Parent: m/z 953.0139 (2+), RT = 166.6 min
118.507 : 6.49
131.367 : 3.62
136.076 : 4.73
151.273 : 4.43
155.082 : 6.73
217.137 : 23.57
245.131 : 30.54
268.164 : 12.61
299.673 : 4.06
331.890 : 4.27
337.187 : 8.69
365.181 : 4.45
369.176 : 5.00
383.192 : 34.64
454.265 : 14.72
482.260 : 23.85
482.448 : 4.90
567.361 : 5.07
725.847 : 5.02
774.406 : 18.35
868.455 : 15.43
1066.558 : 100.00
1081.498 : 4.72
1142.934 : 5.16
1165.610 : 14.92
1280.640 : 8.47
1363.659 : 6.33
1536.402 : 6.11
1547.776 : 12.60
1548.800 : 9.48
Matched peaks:
* 868.455 = y8
* 1066.558 = y10 +PT
* 1165.610 = y11 +V
* 1280.640 = y12 +D
* 1547.776 = y15 +PGL
* 774.406 = y15 2+
* 245.131 = b2 +MI
* 217.137 = a2
* 155.082 = int(PG)
* 268.164 = int(LPG)
* 383.192 = int(PGLD)
* 482.260 = int(PGLDV)
Rank 1: MILPGLDVPTPAPEEVAR (high, 90%)
Formula: C85H141N21O26S | Theoretical neutral mass: 1904.0077 Da | Mass error: +2.9 ppm | Explained intensity: 74% | Backbone bonds with an ion: 6 of 17 | Source protein: Fructose-bisphosphate aldolase (LOC112277134, A0A2K1IEB9) | Measured neutral mass: 1904.013 Da | Peptide ends: one end was not made by the enzyme | Stretches of unproven order: M1-I2, P4-L6, P9-T10, P11-R18

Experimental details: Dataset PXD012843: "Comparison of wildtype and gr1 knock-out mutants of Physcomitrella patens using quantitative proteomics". Organism of origin: Physcomitrium patens. Recorded for this sample: material: protonema; treatment: high light; time: 1 h; mixed genotypes: wild type background (plastid roGFP2 sensor line) and gr1 knockout. Digested with trypsin. Instrument: Q Exactive, HCD.